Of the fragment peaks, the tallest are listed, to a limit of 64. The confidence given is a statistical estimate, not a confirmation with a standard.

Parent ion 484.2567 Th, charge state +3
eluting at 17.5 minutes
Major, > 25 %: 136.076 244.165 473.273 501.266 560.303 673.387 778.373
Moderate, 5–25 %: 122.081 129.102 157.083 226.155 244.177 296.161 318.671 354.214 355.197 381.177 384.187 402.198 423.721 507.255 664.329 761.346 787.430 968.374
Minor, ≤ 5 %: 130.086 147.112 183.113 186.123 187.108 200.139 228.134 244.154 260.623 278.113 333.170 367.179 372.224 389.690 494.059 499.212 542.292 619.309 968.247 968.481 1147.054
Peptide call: TGKDVYNLSTQPK
Confidence: near certain
Other possibilities: none
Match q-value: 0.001
From protein: Uncharacterized protein (SS50377_16846, V6LRR9)
Precursor neutral mass: 1449.748 Da
Residues the ladder does not order: T1-D4
Labelled peaks:
- y1-H2O, 129.102
- y1-NH3, 130.086
- Imm-Y, 136.076
- y1, 147.112
- int GK, 186.123
- y2-H2O, 226.155
- y4-H2O 2+, 228.134
- y2, 244.165
- int YN, 278.113
- y3-H2O, 354.214
- y3-NH3, 355.197
- y3, 372.224
- b7-NH3 2+, 381.177
- b4-H2O, 384.187
- b7 2+, 389.690
- b4, 402.198
- y4, 473.273
- b5, 501.266
- y5-H2O, 542.292
- y5, 560.303
- b6, 664.329
- y6, 673.387
- b7-NH3, 761.346
- b7, 778.373
- y7, 787.430

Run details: Source organism: Spironucleus salmonicida. The study looks at the endocytic system of Giardia lamblia and related metamonads, including clathrin heavy chain (CHC) and light chain across lineages. For Spironucleus salmonicida, HA-tagged CHC interactors were identified by native (non-cross-linked) co-immunoprecipitation, with co-IPs from non-transgenic wild-type parasites as controls. Native anti-HA co-immunoprecipitation from wild-type and HA-CHC transgenic S. salmonicida trophozoites without cross-linking; SDS-PAGE, Instant blue staining, in-gel trypsin digestion; label-free LC-MS/MS on Orbitrap Fusion Lumos; Scaffold spectral-count filtering. Experimental condition: extract: native anti-HA co-immunoprecipitation eluate. The protein sample was treated with trypsin for digestion. Instrument used: Orbitrap Fusion Lumos.